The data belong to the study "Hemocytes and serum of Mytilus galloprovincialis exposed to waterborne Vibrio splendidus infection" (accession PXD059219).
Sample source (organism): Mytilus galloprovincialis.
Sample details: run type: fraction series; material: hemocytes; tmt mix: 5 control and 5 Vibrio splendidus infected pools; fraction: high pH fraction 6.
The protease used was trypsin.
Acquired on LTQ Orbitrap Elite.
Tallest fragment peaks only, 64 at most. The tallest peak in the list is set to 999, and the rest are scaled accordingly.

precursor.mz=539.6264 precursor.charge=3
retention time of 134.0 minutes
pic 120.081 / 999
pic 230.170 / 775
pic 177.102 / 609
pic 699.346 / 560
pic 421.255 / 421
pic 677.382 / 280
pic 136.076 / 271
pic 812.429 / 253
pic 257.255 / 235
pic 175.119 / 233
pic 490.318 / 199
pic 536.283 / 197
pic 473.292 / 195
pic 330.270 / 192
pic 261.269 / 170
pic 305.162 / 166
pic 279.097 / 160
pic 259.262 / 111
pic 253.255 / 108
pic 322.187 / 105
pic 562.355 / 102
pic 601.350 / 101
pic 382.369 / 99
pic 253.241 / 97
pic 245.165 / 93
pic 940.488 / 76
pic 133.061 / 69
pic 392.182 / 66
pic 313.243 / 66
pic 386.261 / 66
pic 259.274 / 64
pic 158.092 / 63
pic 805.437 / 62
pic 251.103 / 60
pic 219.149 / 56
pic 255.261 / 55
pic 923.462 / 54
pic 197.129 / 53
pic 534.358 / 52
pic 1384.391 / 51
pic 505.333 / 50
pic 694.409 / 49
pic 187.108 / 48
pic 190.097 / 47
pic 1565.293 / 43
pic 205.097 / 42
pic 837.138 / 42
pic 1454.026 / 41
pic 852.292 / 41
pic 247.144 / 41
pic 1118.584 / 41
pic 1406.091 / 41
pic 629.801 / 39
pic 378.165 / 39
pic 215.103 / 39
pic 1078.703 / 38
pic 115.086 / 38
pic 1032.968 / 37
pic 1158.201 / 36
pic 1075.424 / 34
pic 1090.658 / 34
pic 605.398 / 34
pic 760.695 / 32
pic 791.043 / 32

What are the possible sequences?
GFK[TMT6plex]DQIYDVFR
Estimated confidence: 0.99

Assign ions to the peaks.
{"120.081": "immonium F", "136.076": "immonium Y", "158.092": "y1-NH3", "175.119": "y1", "177.102": "a2", "187.108": "int(DV-CO)", "205.097": "b2", "215.103": "int(DV)", "219.149": "int(VF-CO)", "230.170": "whole tag", "247.144": "int(VF)", "251.103": "int(YD-CO)", "279.097": "int(YD)", "305.162": "y2-NH3", "322.187": "y2", "378.165": "int(YDV)", "392.182": "int(IYD)", "421.255": "y3", "473.292": "int(K[TMT6plex]D)", "505.333": "int(FK[TMT6plex])", "534.358": "a3", "536.283": "y4", "562.355": "b3", "601.350": "int(K[TMT6plex]DQ)", "677.382": "b4", "699.346": "y5", "805.437": "b5", "812.429": "y6", "923.462": "y7-NH3", "940.488": "y7"}